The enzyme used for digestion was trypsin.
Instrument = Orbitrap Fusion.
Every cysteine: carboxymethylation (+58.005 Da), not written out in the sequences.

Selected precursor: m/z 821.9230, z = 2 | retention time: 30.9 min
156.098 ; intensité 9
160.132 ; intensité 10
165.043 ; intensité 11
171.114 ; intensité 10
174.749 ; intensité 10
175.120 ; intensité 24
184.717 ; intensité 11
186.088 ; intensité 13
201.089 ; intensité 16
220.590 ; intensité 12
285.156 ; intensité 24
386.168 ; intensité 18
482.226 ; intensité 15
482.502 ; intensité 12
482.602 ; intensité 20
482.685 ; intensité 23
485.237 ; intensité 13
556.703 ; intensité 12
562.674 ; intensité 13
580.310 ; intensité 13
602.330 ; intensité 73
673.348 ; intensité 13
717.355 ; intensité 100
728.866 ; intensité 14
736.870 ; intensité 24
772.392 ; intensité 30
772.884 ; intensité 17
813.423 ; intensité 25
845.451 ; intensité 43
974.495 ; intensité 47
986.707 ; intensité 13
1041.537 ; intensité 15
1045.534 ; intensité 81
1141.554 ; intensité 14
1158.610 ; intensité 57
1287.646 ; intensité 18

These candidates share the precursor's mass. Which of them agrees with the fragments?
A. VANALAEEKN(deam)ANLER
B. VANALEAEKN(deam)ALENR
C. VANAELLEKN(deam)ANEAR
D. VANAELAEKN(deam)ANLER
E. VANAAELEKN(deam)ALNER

D - VANAELAEKN(deam)ANLER. Count of matched b and y ions: 11 for A, 12 for B, 9 for C, 14 for D and 11 for E.

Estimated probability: 98%
Fragment assignments: y1 at 175.120, y5 at 602.330, y6 at 717.355, y7 at 845.451, y8 at 974.495, y9 at 1045.534, y10 at 1158.610, y11 at 1287.646, y13++ at 736.870, y14++ at 772.392, b2 at 171.114, b3 at 285.156, b5 at 485.237, b10 at 1041.537, b6-H2O at 580.310, precursor-NH3++ at 813.423, int AN at 186.088, int AE at 201.089, int ANAE at 386.168